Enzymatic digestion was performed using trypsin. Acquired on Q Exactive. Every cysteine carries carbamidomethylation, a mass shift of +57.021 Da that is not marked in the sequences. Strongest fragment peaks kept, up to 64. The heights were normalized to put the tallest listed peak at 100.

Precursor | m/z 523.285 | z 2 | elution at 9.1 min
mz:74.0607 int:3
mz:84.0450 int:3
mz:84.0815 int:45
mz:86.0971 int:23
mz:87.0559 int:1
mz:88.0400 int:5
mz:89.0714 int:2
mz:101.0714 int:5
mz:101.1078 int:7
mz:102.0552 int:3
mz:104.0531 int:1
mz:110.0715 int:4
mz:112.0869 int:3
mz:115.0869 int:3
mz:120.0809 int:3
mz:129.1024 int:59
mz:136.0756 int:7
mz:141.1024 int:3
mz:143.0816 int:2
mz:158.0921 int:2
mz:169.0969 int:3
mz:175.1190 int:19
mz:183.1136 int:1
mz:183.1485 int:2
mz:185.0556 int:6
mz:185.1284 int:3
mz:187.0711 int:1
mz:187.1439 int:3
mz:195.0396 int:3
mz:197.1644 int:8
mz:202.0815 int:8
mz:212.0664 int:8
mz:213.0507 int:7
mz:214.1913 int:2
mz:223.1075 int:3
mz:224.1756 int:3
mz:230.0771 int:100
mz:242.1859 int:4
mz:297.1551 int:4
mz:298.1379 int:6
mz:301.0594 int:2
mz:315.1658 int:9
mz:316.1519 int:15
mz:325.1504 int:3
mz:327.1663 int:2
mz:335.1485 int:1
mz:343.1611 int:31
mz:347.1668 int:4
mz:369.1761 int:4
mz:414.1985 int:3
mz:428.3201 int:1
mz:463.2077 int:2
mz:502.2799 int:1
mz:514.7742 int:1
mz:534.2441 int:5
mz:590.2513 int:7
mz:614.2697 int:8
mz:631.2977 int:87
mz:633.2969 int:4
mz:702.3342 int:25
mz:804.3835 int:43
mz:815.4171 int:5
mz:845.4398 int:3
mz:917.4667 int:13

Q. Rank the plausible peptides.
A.
#1 KITINEGDR (very high, 99%)

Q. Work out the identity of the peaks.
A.
immonium K-17: 84.0815
y7: 804.3835
immonium L/I: 86.0971
y1: 175.1190
y8: 917.4667
a1: 101.1078
y5: 590.2513
immonium D: 88.0400
b2: 242.1859
y3: 347.1668
immonium R-17: 112.0869
immonium T: 74.0607
immonium E-18: 84.0450
immonium E: 102.0552
b2-18: 224.1756
a2: 214.1913
y1-17: 158.0921
prec-17^2+: 514.7742
immonium N: 87.0559
Probable co-eluting peptide: DNLAPAQCR/2 at m/z 522.75, with b2 230.0771, y2 335.1485, b3 343.1611, b4 414.1985, y3 463.2077, y4 534.2441, y5 631.2977, y6 702.3342, y7 815.4171